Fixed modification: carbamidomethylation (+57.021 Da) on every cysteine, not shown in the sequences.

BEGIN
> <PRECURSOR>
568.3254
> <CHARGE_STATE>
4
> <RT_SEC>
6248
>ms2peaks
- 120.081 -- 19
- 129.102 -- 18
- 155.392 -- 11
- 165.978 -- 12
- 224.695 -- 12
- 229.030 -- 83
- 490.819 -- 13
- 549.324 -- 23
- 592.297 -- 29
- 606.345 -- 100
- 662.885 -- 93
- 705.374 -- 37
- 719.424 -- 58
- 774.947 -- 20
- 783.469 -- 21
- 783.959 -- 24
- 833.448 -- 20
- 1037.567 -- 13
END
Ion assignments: 549.32 (y10²⁺), 606.35 (y11²⁺), 662.89 (y12²⁺), 719.42 (y13²⁺), 783.47 (y14²⁺), 592.30 (b5), 705.37 (b6), 833.45 (b7), 774.95 (y14-NH3²⁺), 120.08 (immonium F)
Proposed peptides: {"KVCFGIQLLNAVSRVERALP": "probable"}
Mods: only the fixed ones
Mass error: -0.2 ppm
Backbone bonds with an ion: 6 of 19
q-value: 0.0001
Species: Homo sapiens
Order not shown by the fragments: K1-G5, A11-P20

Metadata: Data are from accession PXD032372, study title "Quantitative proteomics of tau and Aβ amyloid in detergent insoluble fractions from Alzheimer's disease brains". The sample comes from Homo sapiens. Experimental condition: material: frontal cortex; clinical group: Alzheimer's disease. The digestion used Lys-N. Fragment spectra were generated by HCD and measured on Orbitrap Eclipse.